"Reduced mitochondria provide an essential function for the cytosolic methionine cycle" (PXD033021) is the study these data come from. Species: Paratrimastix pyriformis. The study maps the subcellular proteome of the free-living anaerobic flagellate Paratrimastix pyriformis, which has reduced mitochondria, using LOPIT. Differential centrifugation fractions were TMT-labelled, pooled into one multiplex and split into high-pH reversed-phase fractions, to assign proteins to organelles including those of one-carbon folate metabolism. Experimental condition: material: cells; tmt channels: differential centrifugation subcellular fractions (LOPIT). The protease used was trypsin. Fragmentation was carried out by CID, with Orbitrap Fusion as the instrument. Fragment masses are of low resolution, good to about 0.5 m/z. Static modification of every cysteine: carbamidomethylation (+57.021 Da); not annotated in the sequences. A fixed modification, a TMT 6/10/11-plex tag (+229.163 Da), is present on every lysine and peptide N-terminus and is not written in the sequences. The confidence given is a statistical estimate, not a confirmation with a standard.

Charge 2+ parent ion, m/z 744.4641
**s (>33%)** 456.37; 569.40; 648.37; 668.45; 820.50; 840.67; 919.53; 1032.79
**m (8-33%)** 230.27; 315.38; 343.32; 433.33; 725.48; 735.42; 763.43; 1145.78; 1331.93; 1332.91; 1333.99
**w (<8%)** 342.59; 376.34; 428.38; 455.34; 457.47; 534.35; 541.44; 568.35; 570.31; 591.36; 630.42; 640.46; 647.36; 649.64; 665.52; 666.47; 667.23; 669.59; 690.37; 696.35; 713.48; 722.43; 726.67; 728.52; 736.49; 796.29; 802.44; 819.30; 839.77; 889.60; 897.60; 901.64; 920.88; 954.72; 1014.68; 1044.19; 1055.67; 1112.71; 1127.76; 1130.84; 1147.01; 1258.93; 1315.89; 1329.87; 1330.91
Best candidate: LILVGDGGTGK
How sure: 0.99
Formula: C61[13C]8H120N14[15N]2O19
Bonds covered: 10 of 10
Measured neutral mass: 1486.914 Da
Residues the ladder does not order: none
Peak labels: y1 (376.34), y2 (433.33), y3 (534.35), y4 (591.36), y5 (648.37), y6 (763.43), y7 (820.50), y8 (919.53), y9 (1032.79), y10 (1145.78), b1 (343.32), b2 (456.37), b3 (569.40), b4 (668.45), b5 (725.48), b6 (840.67), b7 (897.60), b8 (954.72), b9 (1055.67), b10 (1112.71), y5-H2O (630.42), y7-H2O (802.44), y9-H2O (1014.68), a1 (315.38), a2 (428.38), a3 (541.44), a4 (640.46), precursor-H2O^2+ (735.42), b2 isotope (457.47), b3 isotope (570.31), b4 isotope (669.59)